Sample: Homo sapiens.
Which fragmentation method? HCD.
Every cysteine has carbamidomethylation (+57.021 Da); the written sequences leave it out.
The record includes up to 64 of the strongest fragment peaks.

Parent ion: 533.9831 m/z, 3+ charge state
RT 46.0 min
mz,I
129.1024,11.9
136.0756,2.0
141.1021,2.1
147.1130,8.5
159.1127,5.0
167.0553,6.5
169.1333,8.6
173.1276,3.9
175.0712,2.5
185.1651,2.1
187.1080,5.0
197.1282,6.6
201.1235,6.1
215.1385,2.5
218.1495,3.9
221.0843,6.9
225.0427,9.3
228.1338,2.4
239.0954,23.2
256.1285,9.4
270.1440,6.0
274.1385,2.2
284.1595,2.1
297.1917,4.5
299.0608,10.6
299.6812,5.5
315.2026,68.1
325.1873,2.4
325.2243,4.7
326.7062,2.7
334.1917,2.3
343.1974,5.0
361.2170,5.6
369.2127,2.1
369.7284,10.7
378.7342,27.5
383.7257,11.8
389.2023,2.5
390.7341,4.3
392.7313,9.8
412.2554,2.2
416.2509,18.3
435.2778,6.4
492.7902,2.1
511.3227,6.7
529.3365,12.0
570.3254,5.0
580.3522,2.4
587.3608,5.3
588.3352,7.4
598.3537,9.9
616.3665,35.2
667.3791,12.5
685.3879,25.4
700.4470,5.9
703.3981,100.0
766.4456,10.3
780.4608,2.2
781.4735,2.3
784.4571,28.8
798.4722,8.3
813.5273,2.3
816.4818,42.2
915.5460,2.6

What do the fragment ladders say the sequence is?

For the precursor at m/z 533.9831 in charge state 3+, the neutral mass is 1598.927 Da.

From a start of water plus a proton (19.018), the y ions read from the C-terminal end:
y1 147.1130: +128.0952 = K
y2 218.1495: +71.0365 = A
y3 315.2026: +97.0531 = P
y4 416.2509: +101.0483 = T
y5 529.3365: +113.0856 = L/I
y6 616.3665: +87.0300 = S
y7 703.3981: +87.0316 = S
y8 816.4818: +113.0837 = L/I
y9 915.5460: +99.0642 = V
MH+ exceeds the last y ion by 684.39, corresponding to unidentified residues

b series, reading in from the N-terminus, initial value a proton (1.007):
b2 197.1282: +196.1209 = a gap, perhaps P + V
b3 325.2243: +128.0961 = K
b4 412.2554: +87.0311 = S
b5 511.3227: +99.0673 = V
b6 598.3537: +87.0310 = S
b7 685.3879: +87.0342 = S
b8 784.4571: +99.0692 = V

Together the steps give {196.1209}KSVSSVLSSLTPAK, with each open stretch written as its mass. L stands for leucine or isoleucine, which have the same mass.

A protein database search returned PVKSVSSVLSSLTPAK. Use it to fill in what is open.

196.1209 Da is PV, whose residues add up to 196.121.
The whole peptide comes to 1598.924 Da, against 1598.927 measured.

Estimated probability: 99%
Peak assignments:
* 129.1024 = y1-18
* 147.1130 = y1
* 159.1127 = int. SV-28
* 169.1333 = a2
* 175.0712 = int. SS
* 187.1080 = int. SV
* 197.1282 = b2
* 201.1235 = y2-17
* 215.1385 = int. LT
* 218.1495 = y2
* 256.1285 = int. SVS-18
* 270.1440 = int. TPA
* 274.1385 = int. SVS
* 297.1917 = y3-18
* 299.6812 = b6^2
* 315.2026 = y3
* 325.2243 = b3
* 334.1917 = b7-18^2
* 343.1974 = b7^2
* 383.7257 = b8-18^2
* 389.2023 = int. SSLT
* 392.7313 = b8^2
* 412.2554 = b4
* 416.2509 = y4
* 492.7902 = b10^2
* 511.3227 = b5
* 529.3365 = y5
* 598.3537 = b6
* 616.3665 = y6
* 667.3791 = b7-18
* 685.3879 = b7
* 703.3981 = y7
* 766.4456 = b8-18
* 784.4571 = b8
* 798.4722 = y8-18
* 816.4818 = y8
* 915.5460 = y9